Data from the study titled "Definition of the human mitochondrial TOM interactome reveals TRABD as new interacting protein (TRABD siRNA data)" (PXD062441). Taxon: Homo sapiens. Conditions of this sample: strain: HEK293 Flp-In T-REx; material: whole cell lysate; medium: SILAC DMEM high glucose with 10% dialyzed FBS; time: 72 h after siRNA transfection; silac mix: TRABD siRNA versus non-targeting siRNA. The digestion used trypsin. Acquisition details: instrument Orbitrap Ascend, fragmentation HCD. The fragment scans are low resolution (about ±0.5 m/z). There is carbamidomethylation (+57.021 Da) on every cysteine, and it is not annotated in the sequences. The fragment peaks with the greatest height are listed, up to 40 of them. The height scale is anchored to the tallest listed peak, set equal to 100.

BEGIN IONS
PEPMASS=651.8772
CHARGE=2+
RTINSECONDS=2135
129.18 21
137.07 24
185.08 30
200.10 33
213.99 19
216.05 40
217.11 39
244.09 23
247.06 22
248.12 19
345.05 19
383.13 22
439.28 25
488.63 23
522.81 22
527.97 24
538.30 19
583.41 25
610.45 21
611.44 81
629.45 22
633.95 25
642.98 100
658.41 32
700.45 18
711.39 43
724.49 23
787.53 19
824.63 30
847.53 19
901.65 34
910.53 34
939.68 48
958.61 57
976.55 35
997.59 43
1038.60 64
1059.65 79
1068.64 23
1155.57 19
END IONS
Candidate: QK[Label:13C(6)15N(2)]VDLQSLPTR[Label:13C(6)15N(4)] (prob. 0.99)
Modified residues: a heavy SILAC label on K2 and a heavy SILAC label on R11
Elemental formula: C43[13C]12H97N11[15N]6O18
Intensity explained: 29%
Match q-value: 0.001
From protein: Protein dpy-30 homolog (DPY30, Q9C005)
Stretches of unproven order: Q1-K2, S7-L8, P9-T10
Fragment matches:
185.08 → y1
247.06 → b2-H2O
383.13 → y3
583.41 → y5
642.98 → precursor-H2O++
711.39 → y6
824.63 → y7
939.68 → y8
1038.60 → y9